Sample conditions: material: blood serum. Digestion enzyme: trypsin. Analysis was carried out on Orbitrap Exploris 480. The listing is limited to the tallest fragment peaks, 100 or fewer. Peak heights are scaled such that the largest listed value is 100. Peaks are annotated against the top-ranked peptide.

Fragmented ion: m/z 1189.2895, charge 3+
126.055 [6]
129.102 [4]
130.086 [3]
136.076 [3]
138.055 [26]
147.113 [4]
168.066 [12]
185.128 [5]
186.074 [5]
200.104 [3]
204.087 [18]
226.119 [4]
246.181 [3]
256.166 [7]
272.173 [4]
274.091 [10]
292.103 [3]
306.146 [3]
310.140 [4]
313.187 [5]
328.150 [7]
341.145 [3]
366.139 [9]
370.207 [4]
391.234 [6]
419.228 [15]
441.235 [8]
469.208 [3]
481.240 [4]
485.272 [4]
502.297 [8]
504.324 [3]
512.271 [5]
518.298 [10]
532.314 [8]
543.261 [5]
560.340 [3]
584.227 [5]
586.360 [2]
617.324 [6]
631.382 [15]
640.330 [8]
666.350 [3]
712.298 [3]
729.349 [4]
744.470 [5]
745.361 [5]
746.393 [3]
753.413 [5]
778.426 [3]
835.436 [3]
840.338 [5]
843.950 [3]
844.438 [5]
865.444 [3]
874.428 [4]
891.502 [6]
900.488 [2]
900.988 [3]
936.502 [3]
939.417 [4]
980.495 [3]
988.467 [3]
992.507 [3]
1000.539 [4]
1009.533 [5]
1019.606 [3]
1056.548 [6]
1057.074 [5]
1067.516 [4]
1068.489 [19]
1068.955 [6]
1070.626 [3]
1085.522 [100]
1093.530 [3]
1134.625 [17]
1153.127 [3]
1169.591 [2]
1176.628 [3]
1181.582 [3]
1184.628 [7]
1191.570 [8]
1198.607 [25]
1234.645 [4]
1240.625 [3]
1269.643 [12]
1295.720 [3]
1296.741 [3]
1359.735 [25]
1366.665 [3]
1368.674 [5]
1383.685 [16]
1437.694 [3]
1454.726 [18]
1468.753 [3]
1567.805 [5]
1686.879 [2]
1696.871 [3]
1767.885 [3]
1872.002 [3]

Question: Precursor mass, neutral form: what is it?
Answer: The calculation (m/z − 1.00728) × 3 returns 3564.847 Da.

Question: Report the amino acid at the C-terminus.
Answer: Lysine, written K.

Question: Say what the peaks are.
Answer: 147.113 y_1; 246.181 y_2; 502.297 y_4; 617.324 y_5; 874.428 y_7; 988.467 y_8; 1085.522 y_9; 543.261 y_9 2+; 1198.607 y_10; 1269.643 y_11; 1383.685 y_12; 1454.726 y_13; 1567.805 y_14; 185.128 b_2; 256.166 b_3; 419.228 b_4; 532.314 b_5; 631.382 b_6; 744.470 b_7; 891.502 b_8; 1134.625 b_10; 1359.735 b_12; 1686.879 b_15; 843.950 b_15 2+; 900.488 b_16 2+; 1184.628 b_22 2+; 129.102 y_1-H2O; 130.086 y_1-NH3; 485.272 y_4-NH3; 1067.516 y_9-H2O; 1068.489 y_9-NH3; 1181.582 y_10-NH3; 1366.665 y_12-NH3; 1437.694 y_13-NH3; 1070.626 b_10-CH4SO; 835.436 b_15-NH3 2+; 391.234 a_4; 200.104 int(AQ); 226.119 int(PQ); 306.146 int(AAY); 310.140 int(PTE-H2O); 313.187 int(LAQ); 328.150 int(PTE); 341.145 int(DPQ); 370.207 int(LANA); 441.235 int(PTEL); 469.208 int(PNEQ); 512.271 int(PTELA); 584.227 int(PNEQD); 640.330 int(PTELAQ); 666.350 int(PQPTEL); 136.076 immonium Y; 900.988 b_16 2+ isotope

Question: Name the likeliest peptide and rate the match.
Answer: IAAYLVLM(ox)KDPQPTELAQLANALPNEQDQQVK
Match confidence: very strong

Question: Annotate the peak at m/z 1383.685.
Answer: The signal at m/z 1383.685 corresponds to y_12, namely the last 12 residues (NALPNEQDQQVK), charge 1+.

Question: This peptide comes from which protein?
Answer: Vitellogenin domain-containing protein (apobb.1, A0A8C4GX89), residues 542 to 573; number of other genes with the same peptide: 1.